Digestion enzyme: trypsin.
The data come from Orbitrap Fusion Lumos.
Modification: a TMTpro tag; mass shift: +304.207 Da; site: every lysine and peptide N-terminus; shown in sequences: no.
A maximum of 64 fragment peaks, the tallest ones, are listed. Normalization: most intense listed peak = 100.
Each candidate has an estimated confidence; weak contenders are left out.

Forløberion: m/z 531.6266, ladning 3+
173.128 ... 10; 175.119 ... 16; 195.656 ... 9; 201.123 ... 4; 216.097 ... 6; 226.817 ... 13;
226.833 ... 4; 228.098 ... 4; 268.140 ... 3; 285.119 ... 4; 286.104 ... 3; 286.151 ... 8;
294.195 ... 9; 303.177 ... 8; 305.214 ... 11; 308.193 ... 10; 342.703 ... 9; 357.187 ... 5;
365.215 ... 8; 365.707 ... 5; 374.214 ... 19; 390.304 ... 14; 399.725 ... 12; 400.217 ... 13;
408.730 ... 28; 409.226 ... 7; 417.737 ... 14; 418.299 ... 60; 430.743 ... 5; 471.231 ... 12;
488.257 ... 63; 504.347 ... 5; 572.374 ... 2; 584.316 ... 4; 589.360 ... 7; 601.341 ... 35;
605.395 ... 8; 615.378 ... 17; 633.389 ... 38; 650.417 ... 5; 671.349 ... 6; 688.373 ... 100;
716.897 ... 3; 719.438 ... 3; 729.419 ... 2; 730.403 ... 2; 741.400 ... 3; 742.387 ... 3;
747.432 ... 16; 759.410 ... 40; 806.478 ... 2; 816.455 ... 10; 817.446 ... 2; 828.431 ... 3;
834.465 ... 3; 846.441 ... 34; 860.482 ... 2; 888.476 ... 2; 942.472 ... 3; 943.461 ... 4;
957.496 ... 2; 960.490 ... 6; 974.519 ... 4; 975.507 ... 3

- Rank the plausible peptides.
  {"INTNSASLNAQR": "firm, 99%"}

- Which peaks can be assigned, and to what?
  688.373 [y6], 488.257 [y4], 418.299 [b1], 759.410 [y7], 633.389 [b3], 601.341 [y5], 846.441 [y8], 374.214 [y3], 615.378 [b3-H2O], 747.432 [b4], 175.119 [y1], 390.304 [a1], 471.231 [y4-NH3], 305.214 [cleaved tag], 173.128 [int(SL-CO)], 816.455 [b5-H2O], 303.177 [y2], 286.151 [y2-NH3], 605.395 [a3], 216.097 [int(NT)], 960.490 [y9], 671.349 [y6-NH3], 357.187 [y3-NH3], 504.347 [a2], 943.461 [y9-NH3], 584.316 [y5-NH3], 974.519 [b7-H2O], 201.123 [int(SL)], 834.465 [b5], 742.387 [y7-NH3], 741.400 [y7-H2O], 975.507 [b7-NH3], 828.431 [y8-H2O], 719.438 [a4], 942.472 [y9-H2O], 729.419 [b4-H2O], 888.476 [b6-NH3], 730.403 [b4-NH3]

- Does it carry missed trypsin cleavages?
  The peptide contains none.